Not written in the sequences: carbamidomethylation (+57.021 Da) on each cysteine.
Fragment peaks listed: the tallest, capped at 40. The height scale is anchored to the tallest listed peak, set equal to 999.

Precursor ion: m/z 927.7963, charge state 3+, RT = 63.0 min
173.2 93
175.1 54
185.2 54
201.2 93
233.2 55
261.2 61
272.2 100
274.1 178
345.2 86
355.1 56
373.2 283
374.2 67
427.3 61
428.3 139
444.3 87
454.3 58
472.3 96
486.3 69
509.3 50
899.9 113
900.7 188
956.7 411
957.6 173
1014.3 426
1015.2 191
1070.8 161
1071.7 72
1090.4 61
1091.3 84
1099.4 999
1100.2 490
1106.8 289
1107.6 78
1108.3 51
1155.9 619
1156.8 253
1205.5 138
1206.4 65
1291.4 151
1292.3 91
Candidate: VTGDVIGIDLGTTYSCVAVMEGDRPR, high, 90%
Modifications: only the fixed ones | Chemical formula: C117H193N33O41S2 | Matched intensity: 62% | Bonds covered: 11 of 25 | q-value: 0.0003 | Source protein: Heat shock 70 kDa protein, mitochondrial, putative (Tb06.4F7.750, Q585X3) | Precursor neutral mass: 2780.367 Da | Residues the ladder does not order: V1-T2, G3-D4, G11-D23
Assignments: 175.1 y1 | 272.2 y2 | 428.3 y3 | 899.9 y16++ | 956.7 y17++ | 1014.3 y18++ | 1070.8 y19++ | 1099.4 y20++ | 1155.9 y21++ | 1205.5 y22++ | 1291.4 y24++ | 201.2 b2 | 373.2 b4 | 472.3 b5 | 355.1 b4-H2O | 454.3 b5-H2O | 173.2 a2 | 345.2 a4 | 444.3 a5 | 374.2 b4 isotope

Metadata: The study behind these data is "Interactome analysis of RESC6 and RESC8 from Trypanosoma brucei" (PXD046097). The sample originates from Trypanosoma brucei. Conditions of this sample: strain: procyclic form 29-13; material: mitochondrial extract; extract: streptavidin pulldown of biotinylated proteins; genotype: RESC6-TurboID, RESC14 RNAi. Protein digestion was performed with trypsin. Instrument = Orbitrap Fusion Lumos; fragmentation = HCD. MS2 resolution: low (0.5 m/z tolerance).